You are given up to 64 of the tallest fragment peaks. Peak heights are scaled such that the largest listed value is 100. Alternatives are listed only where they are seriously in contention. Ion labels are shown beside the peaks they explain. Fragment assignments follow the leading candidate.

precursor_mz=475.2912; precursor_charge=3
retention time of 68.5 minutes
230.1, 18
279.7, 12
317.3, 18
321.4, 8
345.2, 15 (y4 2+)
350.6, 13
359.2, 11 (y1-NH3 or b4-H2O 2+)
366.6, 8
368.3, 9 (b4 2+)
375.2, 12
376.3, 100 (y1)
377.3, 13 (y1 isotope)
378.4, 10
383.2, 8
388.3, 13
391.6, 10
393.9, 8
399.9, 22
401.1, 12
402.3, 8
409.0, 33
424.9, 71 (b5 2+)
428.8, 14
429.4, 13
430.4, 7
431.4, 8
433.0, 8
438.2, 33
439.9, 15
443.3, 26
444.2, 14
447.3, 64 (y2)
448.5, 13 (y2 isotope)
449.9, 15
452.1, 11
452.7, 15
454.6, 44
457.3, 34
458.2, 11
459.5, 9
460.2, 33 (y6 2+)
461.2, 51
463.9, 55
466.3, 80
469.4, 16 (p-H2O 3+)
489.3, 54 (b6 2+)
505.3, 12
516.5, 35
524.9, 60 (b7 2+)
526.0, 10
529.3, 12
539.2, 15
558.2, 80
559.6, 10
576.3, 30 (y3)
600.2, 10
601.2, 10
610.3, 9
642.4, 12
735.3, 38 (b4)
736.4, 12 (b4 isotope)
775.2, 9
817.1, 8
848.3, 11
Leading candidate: [TMT6plex]-LYTQLEAK[TMT6plex] (99%)
Formula: C60[13C]8H112N12[15N]2O18
Calculated monoisotopic mass: 1422.8488 Da
Share of listed intensity explained: 37%
Backbone bonds with an ion: 5 of 7
Measured neutral mass: 1422.852 Da
Order not shown by the fragments: L1-Y2, T3-Q4

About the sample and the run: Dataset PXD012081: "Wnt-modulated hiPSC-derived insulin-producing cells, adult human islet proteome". This one is from Homo sapiens. The sample: run type: fraction series; material: hiPSC-derived pancreatic endocrine cells and adult pancreatic islets (mixed in TMT pool); extract: basic pH reversed-phase peptide fraction. Proteins were cut into peptides with trypsin. Instrument: Orbitrap Fusion (fragmentation by CID). The fragment scans are low resolution (about ±0.5 m/z).